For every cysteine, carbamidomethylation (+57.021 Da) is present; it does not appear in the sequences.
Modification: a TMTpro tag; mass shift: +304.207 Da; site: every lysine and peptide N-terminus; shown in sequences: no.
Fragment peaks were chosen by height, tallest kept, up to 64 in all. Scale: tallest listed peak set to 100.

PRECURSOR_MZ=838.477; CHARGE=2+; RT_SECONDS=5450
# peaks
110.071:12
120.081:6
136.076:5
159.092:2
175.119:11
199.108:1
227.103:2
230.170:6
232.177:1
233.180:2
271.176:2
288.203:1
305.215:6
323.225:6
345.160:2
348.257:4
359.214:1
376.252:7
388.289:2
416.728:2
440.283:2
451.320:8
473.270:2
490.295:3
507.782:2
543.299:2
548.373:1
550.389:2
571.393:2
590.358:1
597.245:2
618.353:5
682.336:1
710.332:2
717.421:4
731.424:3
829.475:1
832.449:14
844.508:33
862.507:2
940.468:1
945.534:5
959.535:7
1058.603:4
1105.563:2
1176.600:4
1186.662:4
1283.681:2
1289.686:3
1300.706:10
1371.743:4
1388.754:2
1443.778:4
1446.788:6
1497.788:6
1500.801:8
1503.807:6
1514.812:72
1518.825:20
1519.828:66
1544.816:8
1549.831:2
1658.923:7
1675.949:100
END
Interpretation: ANQVDICALVLR (0.99)
Monoisotopic mass: 1674.9412 Da | Explained intensity: 46% | Precursor neutral mass: 1674.939 Da | Residues whose order the peaks leave open: none
Ion assignments:
precursor: 1675.949
y7: 844.508
b5: 832.449
y1: 175.119
y11: 1300.706
y8: 959.535
b1: 376.252
intact tag: 305.215
b3: 618.353
b6: 945.534
y9: 1058.603
a1: 348.257
b8: 1176.600
y10: 1186.662
b4: 717.421
y6: 731.424
b2: 490.295
b9: 1289.686
b7: 1105.563
b10: 1388.754
b2-NH3: 473.270
y11-NH3: 1283.681
y5: 571.393
y2-NH3: 271.176
internal ICA: 345.160
precursor-H2O++: 829.475
y2: 288.203
a3: 590.358

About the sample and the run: Taxonomy: Rattus norvegicus. The proteins had been digested by trypsin. The data come from Q Exactive HF.